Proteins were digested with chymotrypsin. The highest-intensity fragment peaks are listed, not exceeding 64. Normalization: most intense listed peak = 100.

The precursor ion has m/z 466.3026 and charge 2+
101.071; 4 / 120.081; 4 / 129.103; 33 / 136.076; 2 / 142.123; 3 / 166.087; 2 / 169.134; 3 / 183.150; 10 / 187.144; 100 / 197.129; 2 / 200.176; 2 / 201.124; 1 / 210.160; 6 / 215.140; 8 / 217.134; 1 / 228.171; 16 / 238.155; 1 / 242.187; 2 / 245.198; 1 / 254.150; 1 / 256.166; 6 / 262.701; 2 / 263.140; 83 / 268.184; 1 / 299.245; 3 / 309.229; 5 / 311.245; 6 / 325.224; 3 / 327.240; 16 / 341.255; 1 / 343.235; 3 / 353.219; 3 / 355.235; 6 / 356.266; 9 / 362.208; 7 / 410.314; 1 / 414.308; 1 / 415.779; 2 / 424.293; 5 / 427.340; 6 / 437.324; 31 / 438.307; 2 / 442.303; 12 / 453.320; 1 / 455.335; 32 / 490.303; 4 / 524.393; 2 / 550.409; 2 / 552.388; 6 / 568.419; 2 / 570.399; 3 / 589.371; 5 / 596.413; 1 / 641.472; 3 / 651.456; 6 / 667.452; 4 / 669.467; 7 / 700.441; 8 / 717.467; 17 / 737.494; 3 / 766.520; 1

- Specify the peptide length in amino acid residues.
  8 residues.

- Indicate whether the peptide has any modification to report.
  No, none to report.

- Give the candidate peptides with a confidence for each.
  TIKVKVPF 0.99

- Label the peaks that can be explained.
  {"imm(F)": 120.081, "y1": 166.087, "a2": 187.144, "b2-H2O": 197.129, "internal-KV-CO": 200.176, "b2": 215.140, "internal-KV": 228.171, "internal-IK": 242.187, "y2": 263.140, "b3-H2O": 325.224, "internal-VKV": 327.240, "internal-IKV": 341.255, "b3": 343.235, "internal-KVK": 356.266, "y3": 362.208, "a4": 414.308, "y7++": 415.779, "b4-H2O": 424.293, "b4": 442.303, "internal-KVKV": 455.335, "y4": 490.303, "b5-H2O": 552.388, "b5": 570.399, "y5": 589.371, "a6": 641.472, "b6-H2O": 651.456, "b6": 669.467, "y6-NH3": 700.441, "y6": 717.467, "b7": 766.520}

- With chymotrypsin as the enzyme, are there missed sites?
  Missed cleavages: none.

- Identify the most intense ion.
  Ion: a2. m/z: 187.144. Corresponds to the first 2 residues (TI), charge 1+, minus CO.